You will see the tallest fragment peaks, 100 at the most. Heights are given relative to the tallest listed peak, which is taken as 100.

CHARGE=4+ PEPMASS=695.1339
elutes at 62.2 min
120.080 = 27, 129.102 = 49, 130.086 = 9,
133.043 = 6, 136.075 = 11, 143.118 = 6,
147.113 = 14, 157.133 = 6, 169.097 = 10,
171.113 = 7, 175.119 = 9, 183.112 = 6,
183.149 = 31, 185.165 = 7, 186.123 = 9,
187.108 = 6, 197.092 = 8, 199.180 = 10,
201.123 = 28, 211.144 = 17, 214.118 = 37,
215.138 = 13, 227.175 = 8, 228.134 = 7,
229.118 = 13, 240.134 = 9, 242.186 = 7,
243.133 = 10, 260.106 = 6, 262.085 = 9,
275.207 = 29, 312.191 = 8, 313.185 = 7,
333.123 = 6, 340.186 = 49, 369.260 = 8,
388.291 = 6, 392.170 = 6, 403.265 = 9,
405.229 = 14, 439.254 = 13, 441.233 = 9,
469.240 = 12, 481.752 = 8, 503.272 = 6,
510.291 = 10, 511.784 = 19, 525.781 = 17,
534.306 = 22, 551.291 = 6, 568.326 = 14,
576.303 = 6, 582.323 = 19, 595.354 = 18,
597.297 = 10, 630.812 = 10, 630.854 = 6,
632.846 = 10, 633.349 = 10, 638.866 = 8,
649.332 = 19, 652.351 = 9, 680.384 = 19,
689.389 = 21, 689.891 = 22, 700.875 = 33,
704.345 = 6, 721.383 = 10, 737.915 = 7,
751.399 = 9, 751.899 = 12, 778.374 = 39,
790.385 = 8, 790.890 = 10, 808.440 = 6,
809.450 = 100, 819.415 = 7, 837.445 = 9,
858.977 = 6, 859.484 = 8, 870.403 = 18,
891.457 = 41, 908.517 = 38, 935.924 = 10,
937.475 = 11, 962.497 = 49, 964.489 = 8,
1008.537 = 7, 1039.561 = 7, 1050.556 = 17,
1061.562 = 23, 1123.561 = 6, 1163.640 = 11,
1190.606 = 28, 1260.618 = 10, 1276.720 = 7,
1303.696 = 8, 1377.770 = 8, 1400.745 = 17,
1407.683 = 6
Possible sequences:
  VNVTHKEEIILTPIEVAIEDMQKK 0.99
Elemental formula: C123H209N31O39S | Theoretical neutral mass: 2776.5045 Da | Precursor mass error: +0.7 ppm | Explained intensity: 66% | Protein match: Dedicator of cytokinesis protein 7 (DOCK7, Q96N67) | Location: 1980-2003 | Organism: Homo sapiens | Observed mass: 2776.506 Da | Order not fixed by the main ion series: V1-N2, T4-H5, K6-E8
Peak annotations:
ion	m/z
y1-H2O+	129.10
y1-NH3+	130.09
internal VA-CO	143.12
y1+	147.11
internal VA	171.11
internal VT-H2O	183.11
internal PI-CO	183.15
a2+	186.12
b2-NH3+	197.09
internal II-CO	199.18
internal VT	201.12
internal PI	211.14
b2+	214.12
internal LT	215.14
internal II	227.18
internal EV	229.12
internal EI	243.13
internal MQ	260.11
y2+	275.21
internal LTP	312.19
b3+	313.19
internal PIE	340.19
y3+	403.27
internal PIEV	439.25
internal TPIE	441.23
b8++	469.24
y8++	481.75
internal PIEVA	510.29
b9++	525.78
y4+	534.31
b5+	551.29
b10++	582.32
b11++	638.87
y5+	649.33
y11++	652.35
b12-H2O++	680.38
b12++	689.39
b12++ 13C	689.89
y12++	700.88
b13++	737.92
y13++	751.40
y13++ 13C	751.90
y6+	778.37
b15++	858.98
b15++ 13C	859.48
y7+	891.46
b16++	908.52
b8+	937.48
y8+	962.50
b9+	1050.56
y9+	1061.56
b10+	1163.64
y10+	1190.61
b11+	1276.72
y11+	1303.70
b12+	1377.77
y12+	1400.75

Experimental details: Source organism: Homo sapiens. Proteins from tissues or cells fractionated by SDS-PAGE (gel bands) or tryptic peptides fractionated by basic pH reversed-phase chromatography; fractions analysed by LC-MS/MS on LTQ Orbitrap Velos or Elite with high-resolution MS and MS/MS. Recorded for this sample: clinical group: histologically normal; time: fetal; material: testis; extract: basic reversed-phase peptide fractionation; method: basic reversed-phase fractionation, LTQ Orbitrap Elite; fraction: 12. Digestion: trypsin. Spectra were acquired by HCD fragmentation.